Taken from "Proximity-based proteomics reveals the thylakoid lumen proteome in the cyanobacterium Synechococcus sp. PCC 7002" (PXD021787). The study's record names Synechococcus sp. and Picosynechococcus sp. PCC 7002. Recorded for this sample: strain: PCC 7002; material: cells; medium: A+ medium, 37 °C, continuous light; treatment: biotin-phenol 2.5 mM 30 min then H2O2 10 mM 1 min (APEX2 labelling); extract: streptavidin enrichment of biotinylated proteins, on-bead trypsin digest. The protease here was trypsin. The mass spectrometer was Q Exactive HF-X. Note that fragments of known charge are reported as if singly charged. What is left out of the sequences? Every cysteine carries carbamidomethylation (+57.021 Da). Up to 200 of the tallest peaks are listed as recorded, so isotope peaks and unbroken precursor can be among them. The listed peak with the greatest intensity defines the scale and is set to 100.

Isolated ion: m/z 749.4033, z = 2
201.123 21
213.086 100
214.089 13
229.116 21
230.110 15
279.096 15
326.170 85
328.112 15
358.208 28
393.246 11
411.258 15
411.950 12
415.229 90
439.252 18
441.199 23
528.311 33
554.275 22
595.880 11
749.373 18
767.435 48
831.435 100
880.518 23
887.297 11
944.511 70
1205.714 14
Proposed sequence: IDPDLIGM(ox)VIGPGGK
How sure: 0.99
Could also be: none
Elemental formula: C66H112N16O21S | Monoisotopic mass: 1496.7909 Da | Backbone bonds with an ion: 8 of 14 | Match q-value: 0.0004 | From protein: Polyribonucleotide nucleotidyltransferase (pnp, B1XJU0) | Precursor neutral mass: 1496.792 Da | Order not fixed by the main ion series: I1-D2, G7-V9, P12-K15
Interpreted peaks: 201.123 (a2), 213.086 (int. DP), 214.089 (int. DP iso1), 229.116 (b2), 326.170 (b3), 328.112 (int. DPD), 358.208 (y4), 415.229 (y5), 439.252 (int. PDLI), 441.199 (b4), 528.311 (y6), 554.275 (b5), 767.435 (y9-CH4SO), 831.435 (y9), 880.518 (y10-CH4SO), 944.511 (y10)